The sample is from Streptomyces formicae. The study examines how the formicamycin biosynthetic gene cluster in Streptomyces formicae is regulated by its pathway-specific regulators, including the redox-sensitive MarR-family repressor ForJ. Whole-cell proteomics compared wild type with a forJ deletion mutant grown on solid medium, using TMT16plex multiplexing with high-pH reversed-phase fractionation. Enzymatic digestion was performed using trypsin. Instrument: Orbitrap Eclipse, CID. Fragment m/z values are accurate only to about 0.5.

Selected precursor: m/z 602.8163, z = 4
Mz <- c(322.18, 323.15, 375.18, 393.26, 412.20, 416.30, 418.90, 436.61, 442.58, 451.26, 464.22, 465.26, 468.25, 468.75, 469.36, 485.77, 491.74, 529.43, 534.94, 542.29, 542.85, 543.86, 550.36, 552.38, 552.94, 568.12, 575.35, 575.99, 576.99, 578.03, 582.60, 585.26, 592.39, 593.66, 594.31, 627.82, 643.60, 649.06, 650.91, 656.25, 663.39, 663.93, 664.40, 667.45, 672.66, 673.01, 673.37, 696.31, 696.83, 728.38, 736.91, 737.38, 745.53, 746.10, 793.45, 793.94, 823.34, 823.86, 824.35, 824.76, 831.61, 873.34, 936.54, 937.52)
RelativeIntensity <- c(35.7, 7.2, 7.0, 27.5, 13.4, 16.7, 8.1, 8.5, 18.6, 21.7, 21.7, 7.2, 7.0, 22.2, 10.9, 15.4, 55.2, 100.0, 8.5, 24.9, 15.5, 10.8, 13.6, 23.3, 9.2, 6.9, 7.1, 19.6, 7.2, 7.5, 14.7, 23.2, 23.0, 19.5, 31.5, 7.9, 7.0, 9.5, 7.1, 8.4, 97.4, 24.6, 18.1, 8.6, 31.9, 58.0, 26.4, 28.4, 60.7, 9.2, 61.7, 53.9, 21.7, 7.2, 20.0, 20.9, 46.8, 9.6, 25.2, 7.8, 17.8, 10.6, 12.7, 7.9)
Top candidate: [TMTpro]-HVVDTNLNGAFLC[Carbamidomethyl]AQAAFR
Conf.: high, 99%
Mods: a TMTpro tag on the N-terminus and carbamidomethylation on C13
Elemental formula: C100[13C]7H167N29[15N]2O30S
Theoretical neutral mass: 2407.2391 Da
Precursor mass error: -1.3 ppm
Explained intensity: 26%
Cleavages seen: 8 of 18
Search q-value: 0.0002
Protein's organism: Streptomyces formicae
Observed mass: 2407.236 Da
Fragment ions: y2 +FR at 322.18, y3 +A at 393.26, y4 +A at 464.22, y5 +Q at 592.39, y7 +C[Carbamidomethyl]A at 823.34, y7++ at 412.20, y8 +L at 936.54, y8++ at 468.75, y10++ +AF at 578.03, b6++ at 485.77, b9++ +LNG at 627.82, b11++ +AF at 736.91, b12++ +L at 793.45, y3-H2O at 375.18, y5-NH3 at 575.35, y9++ or b7++ at 542.29, y4 iso1 at 465.26, y8 iso1 at 937.52